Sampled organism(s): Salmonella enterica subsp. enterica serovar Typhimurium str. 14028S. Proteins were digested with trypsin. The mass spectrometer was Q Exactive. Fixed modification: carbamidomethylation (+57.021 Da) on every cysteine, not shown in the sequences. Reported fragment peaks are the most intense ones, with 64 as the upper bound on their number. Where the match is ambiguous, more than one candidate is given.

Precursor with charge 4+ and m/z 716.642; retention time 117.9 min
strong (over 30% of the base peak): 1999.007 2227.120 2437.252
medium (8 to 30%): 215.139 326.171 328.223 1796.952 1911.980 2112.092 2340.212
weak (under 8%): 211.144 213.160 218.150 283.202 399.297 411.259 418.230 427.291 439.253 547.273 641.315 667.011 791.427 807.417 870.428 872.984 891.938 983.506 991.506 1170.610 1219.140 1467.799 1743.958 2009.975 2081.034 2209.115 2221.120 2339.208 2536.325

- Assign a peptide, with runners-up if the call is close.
  TILVPIDISDSELTQRVISHVEAEAK
Conf.: high, 99%

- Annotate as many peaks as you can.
  211.144: internal PI
213.160: internal LV
215.139: b2
218.150: y2
326.171: internal PID
328.223: b3
399.297: a4
418.230: y4
427.291: b4
439.253: internal PIDI
547.273: y5
641.315: internal PIDISD
667.011: y18^3
870.428: y8
1170.610: y21^2
1219.140: y22^2
1467.799: y13
1796.952: y16
1911.980: y17
1999.007: y18
2112.092: y19
2209.115: y20-H2O
2227.120: y20
2340.212: y21
2437.252: y22
2536.325: y23